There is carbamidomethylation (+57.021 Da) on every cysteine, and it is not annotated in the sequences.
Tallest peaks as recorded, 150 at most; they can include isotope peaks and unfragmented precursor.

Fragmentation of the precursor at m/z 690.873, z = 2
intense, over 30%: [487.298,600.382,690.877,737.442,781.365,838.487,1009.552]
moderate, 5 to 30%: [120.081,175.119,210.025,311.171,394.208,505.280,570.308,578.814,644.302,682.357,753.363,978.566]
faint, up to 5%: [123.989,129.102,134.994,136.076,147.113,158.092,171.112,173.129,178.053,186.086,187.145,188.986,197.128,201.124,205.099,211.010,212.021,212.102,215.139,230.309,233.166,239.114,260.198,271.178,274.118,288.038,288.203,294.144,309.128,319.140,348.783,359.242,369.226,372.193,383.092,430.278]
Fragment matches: 487.30 is y5+ | 737.44 is y7+ | 690.88 is precursor++ | 600.38 is y6+ | 838.49 is y8+ | 781.37 is b7+ | 1009.55 is y10+ | 578.81 is y11++ | 682.36 is precursor-NH3++ | 644.30 is b6+ | 505.28 is y10++ | 120.08 is F immonium | 570.31 is y11-NH3++ | 175.12 is y1+ | 372.19 is b3+ | 369.23 is y7++ | 359.24 is y3+ | 319.14 is int. FGN | 430.28 is y4+ | 197.13 is a2+ | 288.20 is y2+ | 271.18 is y2-NH3+ | 239.11 is int. TH | 205.10 is int. FG | 171.11 is int. IG | 158.09 is y1-NH3+
First choice: (-17.03)-QIFGNTHIGAALR, probability 99%
Modified residues: cyclisation to pyroglutamate on the N-terminus
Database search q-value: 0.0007
Source protein: Collagen alpha-6(VI) chain (COL6A6, A6NMZ7)
Protein positions: 1072-1084
Measured neutral mass: 1379.731 Da
Order not fixed by the main ion series: Q1-I2, G4-N5

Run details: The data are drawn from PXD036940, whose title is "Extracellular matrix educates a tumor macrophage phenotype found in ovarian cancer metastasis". This sample is of Homo sapiens origin. The study asks whether the tumor extracellular matrix directly educates tumor-associated macrophage phenotypes in ovarian cancer omental metastasis. Patient metastatic tissues were decellularized, and their ECM composition was profiled by ECM-focused proteomics; these profiles were grouped into ECM composition groups and related to disease score and immune cell counts. Monocytes were then cultured on the decellularized tissues. Recorded for this sample: clinical group: ovarian cancer metastasis; extract: ECM enrichment, urea solubilization, trypsin digest. The proteins were cleaved with trypsin. Spectra from Q Exactive.